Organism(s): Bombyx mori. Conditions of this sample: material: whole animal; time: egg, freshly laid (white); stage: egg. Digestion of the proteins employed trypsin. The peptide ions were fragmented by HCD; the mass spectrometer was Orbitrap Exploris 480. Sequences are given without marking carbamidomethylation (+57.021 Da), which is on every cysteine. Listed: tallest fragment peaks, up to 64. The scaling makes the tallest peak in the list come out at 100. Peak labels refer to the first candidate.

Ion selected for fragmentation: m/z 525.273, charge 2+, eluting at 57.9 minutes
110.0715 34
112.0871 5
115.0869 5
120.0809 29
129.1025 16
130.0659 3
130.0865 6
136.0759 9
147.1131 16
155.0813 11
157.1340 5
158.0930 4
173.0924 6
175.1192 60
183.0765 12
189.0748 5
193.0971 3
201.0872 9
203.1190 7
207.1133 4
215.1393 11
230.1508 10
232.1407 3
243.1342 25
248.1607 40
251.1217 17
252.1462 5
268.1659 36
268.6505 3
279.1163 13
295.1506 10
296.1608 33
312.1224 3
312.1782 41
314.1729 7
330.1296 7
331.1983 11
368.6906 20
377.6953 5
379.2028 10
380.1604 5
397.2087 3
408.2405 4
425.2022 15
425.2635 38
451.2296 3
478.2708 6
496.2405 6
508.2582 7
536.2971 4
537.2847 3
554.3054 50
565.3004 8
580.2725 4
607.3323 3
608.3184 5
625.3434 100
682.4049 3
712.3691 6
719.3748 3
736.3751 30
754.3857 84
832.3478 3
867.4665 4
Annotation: 625.3434 -> y5 | 754.3857 -> y6 | 175.1192 -> y1 | 554.3054 -> y4 | 312.1782 -> y2 | 425.2635 -> y3 | 268.1659 -> a3 | 110.0715 -> immonium H | 296.1608 -> b3 | 736.3751 -> y6-H2O | 243.1342 -> int IE | 368.6906 -> y6-H2O^2+ | 425.2022 -> b4 | 183.0765 -> b2 | 215.1393 -> int IE-CO | 155.0813 -> a2 | 295.1506 -> y2-NH3 | 201.0872 -> int EA | 314.1729 -> int AIE | 330.1296 -> int EAE | 496.2405 -> b5 | 173.0924 -> int EA-CO | 608.3184 -> y5-NH3 | 377.6953 -> y6^2+ | 112.0871 -> immonium R-NH3 | 158.0930 -> y1-NH3 | 536.2971 -> y4-H2O | 867.4665 -> y7 | 408.2405 -> y3-NH3 | 397.2087 -> a4 | 451.2296 -> int AEIH | 607.3323 -> y5-H2O | 268.6505 -> y4-H2O^2+
Candidates:
#1 [Gln->pyro-Glu]-QAIEAEIHR - high, 99%
Theoretical neutral mass: 1048.5302 Da | Explained intensity: 72% | Backbone bonds with an ion: 7 of 8 | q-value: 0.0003 | From protein: vesicle-fusing ATPase (ter94, Q2V0H5) | Location: 699-707 | Taxon: Bombyx mori | Neutral mass: 1048.531 Da | Order not fixed by the main ion series: Q1-A2